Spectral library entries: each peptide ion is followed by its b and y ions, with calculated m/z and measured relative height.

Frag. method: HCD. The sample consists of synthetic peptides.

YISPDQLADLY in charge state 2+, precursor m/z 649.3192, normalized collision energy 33
182.0812 : 100 = y1
277.1547 : 18 = b2
295.1652 : 26 = y2
364.1867 : 11 = b3
704.3250 : 29 = b6
817.4091 : 16 = b7
888.4462 : 5 = b8
1003.4731 : 35 = b9
1116.5571 : 4 = b10

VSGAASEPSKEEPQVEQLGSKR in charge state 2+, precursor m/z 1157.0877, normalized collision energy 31
175.1190 : 36 = y1
315.1663 : 7 = b4
386.2034 : 7 = b5
447.2674 : 14 = y4
602.2780 : 21 = b7
688.4100 : 21 = y6
817.4526 : 21 = y7
856.4523 : 79 = y15++
920.9736 : 7 = y16++
964.4896 : 21 = y17++
1000.0082 : 14 = y18++
1043.5004 : 7 = b11
1064.0375 : 14 = y20++
1107.5535 : 7 = y21++
1141.6324 : 100 = y10
1172.5430 : 29 = b12
1270.6750 : 21 = y11
1399.7175 : 29 = y12
1711.8973 : 71 = y15

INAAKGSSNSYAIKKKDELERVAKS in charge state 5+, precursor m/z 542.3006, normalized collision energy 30
106.0499 : 12 = y1
228.1343 : 75 = b2
299.1714 : 100 = b3
538.9894 : 25 = y14+++
593.3439 : 12 = y15+++
737.3973 : 25 = y20+++